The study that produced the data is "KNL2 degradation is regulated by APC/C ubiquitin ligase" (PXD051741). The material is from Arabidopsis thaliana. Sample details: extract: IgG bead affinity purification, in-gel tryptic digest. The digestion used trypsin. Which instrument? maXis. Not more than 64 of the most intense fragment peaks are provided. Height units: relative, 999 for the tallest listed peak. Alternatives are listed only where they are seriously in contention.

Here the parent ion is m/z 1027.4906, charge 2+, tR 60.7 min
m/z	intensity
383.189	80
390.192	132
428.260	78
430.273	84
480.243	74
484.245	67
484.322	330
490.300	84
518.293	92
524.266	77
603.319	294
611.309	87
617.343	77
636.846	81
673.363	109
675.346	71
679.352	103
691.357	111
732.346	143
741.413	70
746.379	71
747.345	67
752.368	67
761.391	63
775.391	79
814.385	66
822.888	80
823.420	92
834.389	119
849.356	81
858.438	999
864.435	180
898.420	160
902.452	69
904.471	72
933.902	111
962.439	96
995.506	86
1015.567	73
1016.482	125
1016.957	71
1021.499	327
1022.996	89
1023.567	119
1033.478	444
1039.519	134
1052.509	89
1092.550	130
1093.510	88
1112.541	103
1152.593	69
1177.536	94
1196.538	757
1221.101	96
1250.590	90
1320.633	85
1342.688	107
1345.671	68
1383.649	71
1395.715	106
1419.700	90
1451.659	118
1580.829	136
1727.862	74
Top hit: VSAC(+47.98)GVFHIAYPSAPDMLK
ID confidence: 35%
Measured neutral mass: 2052.967 Da
Identified fragments: [(603.32, "y5"), (761.39, "y7"), (823.42, "y15^2"), (849.36, "b8"), (858.44, "y8"), (962.44, "b9"), (1021.50, "y9"), (1033.48, "b10"), (1092.55, "y10"), (1196.54, "b11"), (1342.69, "y12"), (1451.66, "b14")]